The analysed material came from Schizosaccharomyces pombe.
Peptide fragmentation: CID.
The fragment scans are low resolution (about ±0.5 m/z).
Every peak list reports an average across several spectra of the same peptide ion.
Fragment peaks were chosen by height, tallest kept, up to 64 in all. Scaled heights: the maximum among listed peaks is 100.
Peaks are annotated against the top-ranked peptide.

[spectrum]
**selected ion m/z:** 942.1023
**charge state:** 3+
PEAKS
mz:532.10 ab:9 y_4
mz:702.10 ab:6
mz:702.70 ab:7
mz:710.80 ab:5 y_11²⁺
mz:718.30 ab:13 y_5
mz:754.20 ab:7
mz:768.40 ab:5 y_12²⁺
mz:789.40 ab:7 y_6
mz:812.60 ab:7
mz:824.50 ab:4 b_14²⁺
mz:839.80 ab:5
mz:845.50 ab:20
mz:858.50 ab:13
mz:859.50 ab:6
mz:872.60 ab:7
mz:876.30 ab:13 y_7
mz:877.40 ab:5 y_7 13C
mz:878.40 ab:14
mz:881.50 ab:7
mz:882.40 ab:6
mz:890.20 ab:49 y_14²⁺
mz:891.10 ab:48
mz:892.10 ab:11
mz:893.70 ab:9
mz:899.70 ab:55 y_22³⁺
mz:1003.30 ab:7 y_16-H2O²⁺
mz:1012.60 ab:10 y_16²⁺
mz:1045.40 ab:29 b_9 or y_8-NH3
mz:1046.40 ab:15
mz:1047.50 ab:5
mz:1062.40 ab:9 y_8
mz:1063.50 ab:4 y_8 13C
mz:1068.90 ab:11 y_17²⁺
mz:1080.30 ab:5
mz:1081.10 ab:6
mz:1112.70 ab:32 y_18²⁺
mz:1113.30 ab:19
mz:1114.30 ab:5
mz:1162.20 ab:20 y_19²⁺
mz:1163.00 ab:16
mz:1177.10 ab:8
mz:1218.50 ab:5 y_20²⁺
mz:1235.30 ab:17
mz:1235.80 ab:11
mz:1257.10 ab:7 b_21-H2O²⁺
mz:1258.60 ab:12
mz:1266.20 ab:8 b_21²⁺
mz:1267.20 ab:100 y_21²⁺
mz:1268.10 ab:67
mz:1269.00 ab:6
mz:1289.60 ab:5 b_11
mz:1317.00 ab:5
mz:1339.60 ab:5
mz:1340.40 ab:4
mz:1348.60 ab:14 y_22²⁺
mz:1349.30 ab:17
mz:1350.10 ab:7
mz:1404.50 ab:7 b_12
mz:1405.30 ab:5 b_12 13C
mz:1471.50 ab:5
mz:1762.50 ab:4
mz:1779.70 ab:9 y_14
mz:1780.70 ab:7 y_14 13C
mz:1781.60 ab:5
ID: KYPIVSIEDPFDQDDWSAWTHM(ox)K (confidence 99%)
Theoretical neutral mass: 2823.2850 Da; Backbone bonds with an ion: 17 of 22; From protein: Enolase 1-1 (eno101, P40370); Protein positions: 288-310